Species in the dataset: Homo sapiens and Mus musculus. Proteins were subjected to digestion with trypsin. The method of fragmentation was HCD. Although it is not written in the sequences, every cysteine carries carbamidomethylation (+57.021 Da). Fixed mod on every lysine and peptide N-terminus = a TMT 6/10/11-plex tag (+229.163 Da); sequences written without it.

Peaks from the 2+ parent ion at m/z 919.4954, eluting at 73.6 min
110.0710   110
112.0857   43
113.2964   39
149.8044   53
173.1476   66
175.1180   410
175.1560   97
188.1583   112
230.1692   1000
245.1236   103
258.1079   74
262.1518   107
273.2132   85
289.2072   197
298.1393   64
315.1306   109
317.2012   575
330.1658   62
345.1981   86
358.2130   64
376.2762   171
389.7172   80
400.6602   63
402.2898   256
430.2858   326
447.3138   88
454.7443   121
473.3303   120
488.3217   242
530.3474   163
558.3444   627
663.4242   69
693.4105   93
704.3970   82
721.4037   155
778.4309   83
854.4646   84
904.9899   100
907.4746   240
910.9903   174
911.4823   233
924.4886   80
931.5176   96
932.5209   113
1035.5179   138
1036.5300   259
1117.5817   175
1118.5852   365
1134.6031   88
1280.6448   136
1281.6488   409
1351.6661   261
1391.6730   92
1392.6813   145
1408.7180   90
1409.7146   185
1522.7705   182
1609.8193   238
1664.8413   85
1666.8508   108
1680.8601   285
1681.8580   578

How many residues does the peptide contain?
It has 14 residues.

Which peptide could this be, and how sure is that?
SLQYGEQVSEILSR
Estimated probability: 99%
Alternative assignments: nothing close

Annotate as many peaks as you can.
tag ion at 230.1692, b3 at 558.3444, b1 at 317.2012, y1 at 175.1180, b2 at 430.2858, a2 at 402.2898, y4 at 488.3217, b6 at 907.4746, a1 at 289.2072, y10 at 1117.5817, precursor-NH3++ at 910.9903, a3 at 530.3474, b4 at 721.4037, y12-NH3 isotope at 1392.6813, b7 at 1035.5179, y11 at 1280.6448, y8 isotope at 932.5209, internal GEQ at 315.1306, y2 at 262.1518, y2-NH3 at 245.1236, y8 at 931.5176, a4 at 693.4105, y12-NH3 at 1391.6730, y12 at 1408.7180, b8 at 1134.6031, b5 at 778.4309, y6 at 704.3970, internal EQ at 258.1079, y3-NH3 at 358.2130, internal SEI at 330.1658, R-NH3 immonium at 112.0857

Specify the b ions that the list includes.
b1, b2, b3, b4, b5, b6, b7 and b8.

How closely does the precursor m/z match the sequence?
The deviation from the calculated m/z of 919.4965 is -1.2 ppm.

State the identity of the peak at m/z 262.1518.
m/z 262.1518: y2, the last 2 residues (SR), charge 1+.